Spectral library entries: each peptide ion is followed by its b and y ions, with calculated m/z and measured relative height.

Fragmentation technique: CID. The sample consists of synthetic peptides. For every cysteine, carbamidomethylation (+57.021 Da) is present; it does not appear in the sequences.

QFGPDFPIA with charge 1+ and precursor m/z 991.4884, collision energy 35
```
  300.1918 : 145 [y3]
  333.1557 : 14 [b3]
  430.2085 : 29 [b4]
  447.2602 : 159 [y4]
  545.2354 : 72 [b5]
  659.3399 : 304 [y6]
  692.3038 : 1000 [b6]
  716.3614 : 464 [y7]
  789.3566 : 14 [b7]
  863.4298 : 58 [y8]
  902.4407 : 522 [b8]
```

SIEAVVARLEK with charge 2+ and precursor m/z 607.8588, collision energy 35
```
  201.1234 : 180 [b2]
  276.1554 : 50 [y2]
  330.1660 : 120 [b3]
  358.2267 : 20 [y6^2+]
  389.2395 : 90 [y3]
  401.2031 : 340 [b4]
  407.7609 : 30 [y7^2+]
  413.7427 : 50 [b8^2+]
  443.2794 : 280 [y8^2+]
  470.2847 : 60 [b9^2+]
  500.2715 : 140 [b5]
  507.8008 : 800 [y9^2+]
  534.8060 : 10 [b10^2+]
  545.3406 : 170 [y4]
  564.3428 : 50 [y10^2+]
  599.3399 : 220 [b6]
  616.3777 : 440 [y5]
  670.3770 : 20 [b7]
  715.4461 : 1000 [y6]
  814.5145 : 480 [y7]
  826.4781 : 180 [b8]
  885.5516 : 410 [y8]
  939.5622 : 220 [b9]
  1014.5942 : 350 [y9]
  1068.6047 : 440 [b10]
```

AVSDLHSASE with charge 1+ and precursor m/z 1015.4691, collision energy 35
```
  373.1718 : 20 [b4]
  486.2558 : 20 [b5]
  530.2205 : 310 [y5]
  623.3148 : 600 [b6]
  643.3046 : 220 [y6]
  710.3468 : 630 [b7]
  758.3315 : 50 [y7]
  781.3839 : 1000 [b8]
  845.3635 : 210 [y8]
  868.4159 : 730 [b9]
  944.4319 : 50 [y9]
```

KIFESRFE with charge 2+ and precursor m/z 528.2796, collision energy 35
```
  242.1863 : 50 [b2]
  295.1288 : 20 [y2]
  381.2189 : 10 [b6^2+]
  389.2547 : 20 [b3]
  407.6901 : 20 [y6^2+]
  451.2299 : 20 [y3]
  454.7531 : 50 [b7^2+]
  464.2322 : 140 [y7^2+]
  518.2973 : 140 [b4]
  538.2620 : 110 [y4]
  667.3046 : 100 [y5]
  761.4304 : 10 [b6]
  814.3730 : 540 [y6]
  908.4988 : 10 [b7]
  927.4570 : 1000 [y7]
```

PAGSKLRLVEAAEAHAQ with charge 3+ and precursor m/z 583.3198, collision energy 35
```
  169.0972 : 30 [b2]
  218.1135 : 91 [y2]
  226.1186 : 45 [b3]
  313.1506 : 45 [b4]
  355.1725 : 91 [y3]
  355.7190 : 30 [b7^2+]
  412.2610 : 45 [b8^2+]
  413.6881 : 45 [y8^2+]
  426.2096 : 242 [y4]
  441.2456 : 45 [b5]
  461.7953 : 288 [b9^2+]
  463.2223 : 76 [y9^2+]
  519.7643 : 91 [y10^2+]
  526.3166 : 258 [b10^2+]
  554.3297 : 91 [b6]
  555.2521 : 151 [y5]
  561.8351 : 227 [b11^2+]
  597.8149 : 121 [y11^2+]
  626.2892 : 106 [y6]
  654.3569 : 197 [y12^2+]
  661.8750 : 651 [b13^2+]
  697.3264 : 954 [y7]
  710.4308 : 61 [b7]
  718.4044 : 136 [y13^2+]
  761.9205 : 212 [y14^2+]
  765.9230 : 697 [b15^2+]
  790.4312 : 1000 [y15^2+]
  801.4415 : 818 [b16^2+]
  823.5148 : 45 [b8]
  826.3690 : 788 [y8]
  922.5833 : 45 [b9]
  925.4374 : 15 [y9]
  1038.5215 : 30 [y10]
  1051.6259 : 15 [b10]
  1393.7798 : 30 [b14]
```

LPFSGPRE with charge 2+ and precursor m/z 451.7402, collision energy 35
```
  211.1441 : 70 [b2]
  346.6718 : 100 [y6^2+]
  358.2125 : 60 [b3]
  378.2136 : 20 [b7^2+]
  395.1981 : 1000 [y7^2+]
  401.2143 : 30 [y3]
  445.2445 : 40 [b4]
  458.2358 : 110 [y4]
  502.2660 : 10 [b5]
  545.2678 : 200 [y5]
  692.3362 : 290 [y6]
  789.3890 : 60 [y7]
```

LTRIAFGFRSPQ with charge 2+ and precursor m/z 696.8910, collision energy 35
```
  215.1390 : 20 [b2]
  244.1292 : 250 [y2]
  331.1612 : 90 [y3]
  351.7185 : 10 [b6^2+]
  371.2401 : 230 [b3]
  453.7634 : 20 [b8^2+]
  484.3242 : 60 [b4]
  487.2623 : 90 [y4]
  531.8140 : 1000 [b9^2+]
  555.3613 : 150 [b5]
  575.3300 : 480 [b10^2+]
  589.8251 : 140 [y10^2+]
  623.8564 : 470 [b11^2+]
  634.3307 : 90 [y5]
  640.3489 : 140 [y11^2+]
  691.3522 : 130 [y6]
  702.4297 : 80 [b6]
  759.4512 : 80 [b7]
  838.4206 : 420 [y7]
  906.5196 : 190 [b8]
  909.4577 : 530 [y8]
  1022.5418 : 590 [y9]
  1062.6207 : 30 [b9]
  1149.6527 : 40 [b10]
  1246.7054 : 60 [b11]
```

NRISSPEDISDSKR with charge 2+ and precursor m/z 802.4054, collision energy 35
```
  271.1513 : 30 [b2]
  303.2139 : 10 [y2]
  384.2354 : 20 [b3]
  390.2459 : 470 [y3]
  471.2674 : 30 [b4]
  505.2729 : 20 [y4]
  523.7593 : 10 [y9^2+]
  558.2994 : 60 [b5]
  592.3049 : 50 [y5]
  655.3522 : 20 [b6]
  667.3333 : 10 [y12^2+]
  705.3890 : 920 [y6]
  715.3495 : 30 [b13^2+]
  745.3839 : 70 [y13^2+]
  784.3948 : 630 [b7]
  820.4159 : 150 [y7]
  899.4218 : 1000 [b8]
  1012.5058 : 60 [b9]
  1046.5112 : 110 [y9]
  1099.5378 : 30 [b10]
  1133.5433 : 40 [y10]
  1214.5648 : 770 [b11]
  1220.5753 : 100 [y11]
  1301.5968 : 40 [b12]
  1333.6594 : 130 [y12]
  1429.6918 : 370 [b13]
```